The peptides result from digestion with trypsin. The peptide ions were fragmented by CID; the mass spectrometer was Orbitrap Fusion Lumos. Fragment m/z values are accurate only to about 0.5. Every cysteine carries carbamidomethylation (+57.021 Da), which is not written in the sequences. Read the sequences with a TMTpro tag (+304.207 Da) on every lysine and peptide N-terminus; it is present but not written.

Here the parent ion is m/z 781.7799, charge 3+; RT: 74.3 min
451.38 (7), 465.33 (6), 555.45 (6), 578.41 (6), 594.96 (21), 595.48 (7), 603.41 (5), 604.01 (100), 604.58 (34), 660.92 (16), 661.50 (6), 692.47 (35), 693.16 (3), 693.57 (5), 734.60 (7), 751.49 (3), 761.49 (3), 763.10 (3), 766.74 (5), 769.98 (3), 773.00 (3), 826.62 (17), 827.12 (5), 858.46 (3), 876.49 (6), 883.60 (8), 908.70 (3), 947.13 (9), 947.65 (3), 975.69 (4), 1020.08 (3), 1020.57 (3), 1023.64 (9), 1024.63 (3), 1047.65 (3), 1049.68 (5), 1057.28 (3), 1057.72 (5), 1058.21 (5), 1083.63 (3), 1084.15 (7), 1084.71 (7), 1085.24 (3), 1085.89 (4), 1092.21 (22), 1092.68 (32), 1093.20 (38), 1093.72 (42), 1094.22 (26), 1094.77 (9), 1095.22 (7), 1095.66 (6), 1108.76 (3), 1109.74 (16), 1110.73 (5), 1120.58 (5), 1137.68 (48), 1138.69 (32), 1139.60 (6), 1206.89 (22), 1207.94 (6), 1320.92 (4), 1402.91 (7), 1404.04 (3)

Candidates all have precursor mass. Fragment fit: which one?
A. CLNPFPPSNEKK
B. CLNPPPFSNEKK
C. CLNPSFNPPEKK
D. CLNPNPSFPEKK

C, namely CLNPSFNPPEKK.

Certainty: 99%
Fragment matches: y5 2+ = 604.01, b7 = 1137.68, b3 = 692.47, b7 isotope = 1138.69, y5 = 1206.89, y9 2+ = 826.62, y6 2+ = 660.92, y4 = 1109.74, b6 = 1023.64, b11 2+ = 947.13, y1 = 451.38, y7 2+ = 734.60, y5 isotope = 1207.94, b5 = 876.49, b2 = 578.41, y4 2+ = 555.45, b1 = 465.33, b7-NH3 = 1120.58, y4 isotope = 1110.73, y6 = 1320.92, a4 = 761.49, b6 isotope = 1024.63